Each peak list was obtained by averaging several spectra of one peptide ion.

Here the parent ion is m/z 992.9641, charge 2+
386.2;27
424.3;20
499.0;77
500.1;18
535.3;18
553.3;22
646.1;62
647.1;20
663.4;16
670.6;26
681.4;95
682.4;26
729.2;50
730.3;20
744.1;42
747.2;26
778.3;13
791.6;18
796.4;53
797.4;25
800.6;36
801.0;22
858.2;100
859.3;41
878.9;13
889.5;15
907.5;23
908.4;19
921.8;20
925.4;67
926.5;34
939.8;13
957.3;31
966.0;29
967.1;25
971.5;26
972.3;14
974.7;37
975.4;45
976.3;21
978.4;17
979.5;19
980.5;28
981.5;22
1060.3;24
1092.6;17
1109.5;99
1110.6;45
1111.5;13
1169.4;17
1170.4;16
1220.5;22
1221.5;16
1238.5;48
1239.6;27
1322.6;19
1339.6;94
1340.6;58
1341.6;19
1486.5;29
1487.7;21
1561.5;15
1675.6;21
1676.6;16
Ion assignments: 424.3 (y3 +NYK); 553.3 (y4 +E); 681.4 (y5 +K); 796.4 (y6 +D); 925.4 (y7 +E); 1109.5 (y9 +LA); 1238.5 (y10 +E); 1339.6 (y11 +T); 670.6 (y11²⁺); 1486.5 (y12 +F); 744.1 (y12²⁺); 800.6 (y13²⁺ +L); 386.2 (b3 +C[Pyro-carbamidomethyl]LE); 646.1 (b5 +LF); 747.2 (b6 +T); 1060.3 (b9 +ELA); 1561.5 (b13); 1675.6 (b14 +N); 535.3 (y4-H2O); 663.4 (y5-H2O); 778.3 (y6-H2O); 978.4 (y8-H2O); 1220.5 (y10-H2O); 1322.6 (y11-NH3); 729.2 (b6-H2O); 858.2 (b7-H2O); 971.5 (b8-H2O); 499.0 (b4 or y8²⁺); 647.1 (b5 iso1); 682.4 (y5 iso1); 730.3 (b6-H2O iso1); 797.4 (y6 iso1); 859.3 (b7-H2O iso1); 926.5 (y7 iso1); 1110.6 (y9 iso1); 1221.5 (y10-H2O iso1); 1239.6 (y10 iso1); 1340.6 (y11 iso1); 1487.7 (y12 iso1); 1676.6 (b14 iso1)
Assignment: C[Pyro-carbamidomethyl]LELFTELAEDKENYK [confident]
Modifications: cyclised carbamidomethylation on C1
Calculated mass: 1983.9136 Da
Protein match: Heat shock protein HSP 90-alpha (Hsp90aa1, P82995)
Protein positions: 421-436
Order not fixed by the main ion series: C1-E3, L8-A9, Y15-K16

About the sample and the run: Derived from Rattus norvegicus. Fragmentation | CID. The fragment scans are low resolution (about ±0.5 m/z).